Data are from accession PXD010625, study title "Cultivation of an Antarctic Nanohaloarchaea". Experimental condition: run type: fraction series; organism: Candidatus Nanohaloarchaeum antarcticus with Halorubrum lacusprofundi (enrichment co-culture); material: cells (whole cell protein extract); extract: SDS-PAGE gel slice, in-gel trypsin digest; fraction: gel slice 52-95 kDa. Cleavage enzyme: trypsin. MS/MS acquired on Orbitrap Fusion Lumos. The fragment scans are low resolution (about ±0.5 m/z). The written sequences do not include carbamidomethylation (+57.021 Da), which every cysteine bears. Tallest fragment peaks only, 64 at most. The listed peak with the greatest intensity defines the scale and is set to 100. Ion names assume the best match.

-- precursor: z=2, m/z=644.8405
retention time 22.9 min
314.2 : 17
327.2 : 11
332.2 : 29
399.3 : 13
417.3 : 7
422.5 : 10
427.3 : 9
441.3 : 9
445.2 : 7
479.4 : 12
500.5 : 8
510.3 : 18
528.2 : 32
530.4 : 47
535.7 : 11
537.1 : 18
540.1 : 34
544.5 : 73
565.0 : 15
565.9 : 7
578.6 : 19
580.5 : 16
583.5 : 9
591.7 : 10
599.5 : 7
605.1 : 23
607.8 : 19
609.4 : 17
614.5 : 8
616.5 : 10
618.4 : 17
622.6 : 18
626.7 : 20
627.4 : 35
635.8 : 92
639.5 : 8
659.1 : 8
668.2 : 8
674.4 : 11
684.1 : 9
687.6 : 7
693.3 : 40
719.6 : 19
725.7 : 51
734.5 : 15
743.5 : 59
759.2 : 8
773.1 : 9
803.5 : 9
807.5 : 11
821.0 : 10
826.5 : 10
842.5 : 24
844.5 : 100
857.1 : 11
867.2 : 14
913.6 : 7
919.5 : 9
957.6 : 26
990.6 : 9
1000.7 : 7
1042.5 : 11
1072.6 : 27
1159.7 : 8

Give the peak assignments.
| m/z | ion |
|---|---|
| 530.4 | y5 |
| 743.5 | y7 +VN |
| 844.5 | y8 +T |
| 957.6 | y9 +L |
| 479.4 | y9++ |
| 1072.6 | y10 +D |
| 537.1 | y10++ |
| 1159.7 | y11 +S |
| 580.5 | y11++ |
| 445.2 | b4 |
| 826.5 | y8-H2O |
| 427.3 | b4-H2O |
| 528.2 | b5-H2O |
| 417.3 | a4 |
| 332.2 | b3 or y3 |
| 627.4 | y6-NH3 or b6-H2O |
| 635.8 | precursor-H2O++ |

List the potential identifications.
ESDLTVNPTKGK
P(correct): 0.99

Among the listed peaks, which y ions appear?
y5, y7, y8, y9, y10 and y11.

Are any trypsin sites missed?
1 found, after K10.